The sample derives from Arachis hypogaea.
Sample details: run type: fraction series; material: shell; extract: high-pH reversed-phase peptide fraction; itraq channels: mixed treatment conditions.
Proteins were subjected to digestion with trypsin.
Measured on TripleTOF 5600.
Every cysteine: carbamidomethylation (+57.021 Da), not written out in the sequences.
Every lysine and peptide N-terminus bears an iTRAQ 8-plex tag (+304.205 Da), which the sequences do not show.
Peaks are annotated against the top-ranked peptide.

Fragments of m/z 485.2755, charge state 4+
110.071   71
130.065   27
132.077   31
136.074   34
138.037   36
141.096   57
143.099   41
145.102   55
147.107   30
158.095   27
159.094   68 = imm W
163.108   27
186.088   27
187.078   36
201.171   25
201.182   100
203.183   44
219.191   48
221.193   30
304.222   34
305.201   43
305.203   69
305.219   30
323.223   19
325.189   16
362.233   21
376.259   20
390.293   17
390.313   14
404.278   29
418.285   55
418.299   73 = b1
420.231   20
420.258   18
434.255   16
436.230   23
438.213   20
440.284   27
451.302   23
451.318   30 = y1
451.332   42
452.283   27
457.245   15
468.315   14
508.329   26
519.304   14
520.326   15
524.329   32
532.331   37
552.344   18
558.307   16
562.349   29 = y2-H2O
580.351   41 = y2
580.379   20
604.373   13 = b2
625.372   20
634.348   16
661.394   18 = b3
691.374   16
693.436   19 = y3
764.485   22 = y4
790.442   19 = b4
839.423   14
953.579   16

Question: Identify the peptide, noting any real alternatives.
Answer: IWGEQGQAALEK
Confidence: 99%

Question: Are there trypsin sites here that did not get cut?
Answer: Zero missed sites.

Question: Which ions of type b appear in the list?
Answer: b1, b2, b3 and b4.

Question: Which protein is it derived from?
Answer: NEDD8-activating enzyme E1 regulatory subunit (Ahy_B03g067133, A0A445A5W6), residues 14 to 25 (other genes whose proteins hold it: 1).